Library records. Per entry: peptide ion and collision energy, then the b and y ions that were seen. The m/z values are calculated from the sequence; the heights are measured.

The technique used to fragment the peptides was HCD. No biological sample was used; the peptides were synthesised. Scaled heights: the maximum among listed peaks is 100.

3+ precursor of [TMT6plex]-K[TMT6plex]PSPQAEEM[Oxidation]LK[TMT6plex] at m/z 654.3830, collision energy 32
294.218 (40) (b1^2)
376.276 (60) (y1)
386.260 (50) (b3^2)
489.360 (40) (y2)
498.816 (100) (b5^2)
534.334 (60) (b6^2)
587.428 (60) (b1)
595.818 (30) (y8^2)
598.856 (100) (b7^2)
636.395 (20) (y3)
663.377 (90) (b8^2)
687.860 (10) (y10^2)
736.895 (30) (b9^2)
765.438 (20) (y4)
771.513 (20) (b3)
793.437 (10) (b10^2)
894.480 (30) (y5)
965.518 (20) (y6)
1374.714 (10) (y10)

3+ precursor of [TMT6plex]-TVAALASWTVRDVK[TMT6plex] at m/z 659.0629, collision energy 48
331.218 (71) (b1)
376.276 (83) (y1)
423.274 (3) (y5^2)
430.286 (43) (b2)
473.798 (6) (y6^2)
475.344 (66) (y2)
501.323 (64) (b3)
572.361 (100) (b4)
590.371 (26) (y3)
685.445 (46) (b5)
702.414 (4) (y10^2)
756.482 (31) (b6)
773.451 (3) (y12^2)
843.514 (15) (b7)
946.588 (3) (y6)
1219.700 (3) (y8)
1290.737 (6) (y9)

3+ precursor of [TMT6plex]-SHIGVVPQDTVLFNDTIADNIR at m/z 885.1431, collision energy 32
175.119 (5) (y1)
284.176 (1) (b3^2)
288.203 (2) (y2)
312.687 (16) (b4^2)
317.202 (1) (b1)
362.221 (24) (b5^2)
402.246 (16) (y3)
411.755 (16) (b6^2)
454.261 (9) (b2)
460.282 (2) (b7^2)
517.273 (6) (y4)
524.311 (6) (b8^2)
567.345 (10) (b3)
581.825 (17) (b9^2)
588.310 (15) (y5)
624.367 (12) (b4)
632.348 (27) (b10^2)
681.883 (16) (b11^2)
701.394 (8) (y6)
723.435 (41) (b5)
738.425 (9) (b12^2)
802.442 (20) (y7)
811.959 (1) (b13^2)
822.503 (100) (b6)
916.463 (5) (y16^2)
917.469 (15) (y8)
926.494 (1) (b15^2)
1031.512 (29) (y9)
1047.615 (2) (b8)
1162.642 (3) (b9)
1178.580 (38) (y10)
1263.689 (1) (b10)
1291.664 (31) (y11)
1362.758 (3) (b11)
1390.733 (6) (y12)
1475.842 (1) (b12)
1491.780 (3) (y13)
1606.807 (3) (y14)
1831.918 (3) (y16)

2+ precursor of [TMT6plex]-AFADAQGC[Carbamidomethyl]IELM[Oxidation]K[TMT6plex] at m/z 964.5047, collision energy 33
301.207 (39) (b1)
376.276 (39) (y1)
448.276 (28) (b2)
519.313 (22) (b3)
523.311 (11) (y2)
634.340 (100) (b4)
636.395 (11) (y3)
705.377 (22) (b5)
765.438 (6) (y4)
833.435 (28) (b6)
890.457 (11) (b7)
1050.488 (17) (b8)
1095.574 (11) (y7)
1163.572 (6) (b9)
1292.614 (11) (b10)
1294.670 (11) (y9)
1405.698 (6) (b11)

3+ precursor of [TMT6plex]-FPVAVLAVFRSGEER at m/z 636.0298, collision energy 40
175.119 (72) (y1)
304.162 (80) (y2)
367.183 (2) (y6^2)
377.239 (75) (b1)
433.204 (2) (y3)
440.717 (3) (y7^2)
474.291 (6) (b2)
490.226 (7) (y4)
525.770 (5) (y9^2)
573.360 (30) (b3)
577.258 (27) (y5)
582.312 (4) (y10^2)
631.846 (5) (y11^2)
644.397 (89) (b4)
665.416 (2) (b10^2)
667.365 (12) (y12^2)
716.899 (7) (y13^2)
733.359 (1) (y6)
737.443 (2) (b12^2)
743.465 (64) (b5)
765.425 (100) (y14^2)
801.964 (15) (b13^2)
856.549 (14) (b6)
866.485 (9) (b14^2)
880.427 (3) (y7)
927.586 (12) (b7)
979.496 (4) (y8)
1026.655 (3) (b8)
1050.533 (5) (y9)
1163.617 (6) (y10)
1262.685 (3) (y11)
1333.722 (3) (y12)
1432.791 (1) (y13)

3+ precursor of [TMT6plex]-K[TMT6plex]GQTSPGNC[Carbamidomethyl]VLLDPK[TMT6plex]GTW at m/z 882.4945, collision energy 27
205.097 (1) (y1)
386.758 (1) (b3^2)
409.242 (8) (y5^2)
437.282 (3) (b4^2)
466.756 (3) (y6^2)
480.798 (16) (b5^2)
523.298 (2) (y7^2)
557.835 (5) (b7^2)
579.840 (3) (y8^2)
587.428 (2) (b1)
614.856 (14) (b8^2)
694.871 (39) (b9^2)
720.424 (2) (y4)
744.406 (59) (b10^2)
772.508 (2) (b3)
800.948 (62) (b11^2)
817.477 (100) (y5)
843.448 (14) (y13^2)
857.490 (36) (b12^2)
873.556 (3) (b4)
886.964 (2) (y14^2)
915.003 (95) (b13^2)
932.504 (26) (y6)
960.588 (14) (b5)
1045.588 (21) (y7)
1114.662 (1) (b7)
1158.672 (19) (y8)
1228.705 (2) (b8)
1257.740 (5) (y9)
1417.771 (1) (y10)
1487.804 (1) (b10)

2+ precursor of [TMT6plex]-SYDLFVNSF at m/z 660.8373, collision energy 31
166.086 (8) (y1)
253.118 (12) (y2)
317.202 (1) (b1)
367.161 (3) (y3)
480.266 (2) (b2)
595.292 (32) (b3)
708.377 (64) (b4)
855.445 (100) (b5)
954.513 (33) (b6)
1068.556 (12) (b7)

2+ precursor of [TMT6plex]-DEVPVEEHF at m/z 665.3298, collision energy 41
166.086 (2) (y1)
303.145 (25) (y2)
345.197 (20) (b1)
432.188 (1) (y3)
474.240 (92) (b2)
561.230 (2) (y4)
573.308 (100) (b3)
670.361 (20) (b4)
757.352 (3) (y6)
769.429 (26) (b5)
898.472 (26) (b6)
1027.515 (10) (b7)

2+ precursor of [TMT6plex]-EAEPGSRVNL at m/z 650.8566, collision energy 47
132.102 (2) (y1)
246.145 (6) (y2)
345.213 (1) (y3)
359.213 (59) (b1)
430.250 (48) (b2)
478.754 (13) (b7^2)
501.314 (3) (y4)
559.292 (100) (b3)
588.346 (2) (y5)
645.368 (2) (y6)
656.345 (5) (b4)
713.367 (14) (b5)
742.421 (37) (y7)
800.399 (8) (b6)
871.463 (3) (y8)
942.500 (9) (y9)

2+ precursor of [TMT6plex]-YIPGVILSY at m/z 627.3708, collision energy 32
182.081 (10) (y1)
269.113 (20) (y2)
382.197 (2) (y3)
393.234 (6) (b1)
506.318 (27) (b2)
660.392 (27) (b4)
759.460 (100) (b5)
872.544 (74) (b6)
985.628 (12) (b7)
1072.660 (1) (b8)

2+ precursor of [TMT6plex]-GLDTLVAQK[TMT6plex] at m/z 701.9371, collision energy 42
287.192 (29) (b1)
376.276 (42) (y1)
400.276 (18) (b2)
504.334 (29) (y2)
515.303 (100) (b3)
575.371 (52) (y3)
616.350 (53) (b4)
674.440 (21) (y4)
729.434 (60) (b5)
787.524 (8) (y5)
828.503 (36) (b6)
888.572 (15) (y6)
899.540 (17) (b7)
1003.599 (5) (y7)
1027.599 (5) (b8)
1116.683 (1) (y8)

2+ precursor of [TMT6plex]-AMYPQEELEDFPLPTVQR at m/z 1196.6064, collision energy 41
175.119 (17) (y1)
301.207 (99) (b1)
303.178 (5) (y2)
402.246 (5) (y3)
432.248 (100) (b2)
503.294 (2) (y4)
595.311 (44) (b3)
600.346 (20) (y5)
692.364 (2) (b4)
713.430 (3) (y6)
810.483 (16) (y7)
820.422 (6) (b5)
949.465 (5) (b6)
957.552 (55) (y8)
1072.579 (4) (y9)
1078.508 (5) (b7)
1201.621 (2) (y10)
1314.705 (2) (y11)
1435.661 (2) (b10)
1443.748 (2) (y12)
1797.902 (1) (y15)

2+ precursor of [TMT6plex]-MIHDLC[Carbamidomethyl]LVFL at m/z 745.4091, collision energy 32
279.170 (8) (y2)
420.236 (24) (b5^2)
474.295 (2) (b2)
500.251 (100) (b6^2)
556.793 (48) (b7^2)
606.328 (11) (b8^2)
611.354 (3) (b3)
726.381 (7) (b4)
839.465 (7) (b5)
999.495 (5) (b6)
1112.579 (4) (b7)
1211.648 (3) (b8)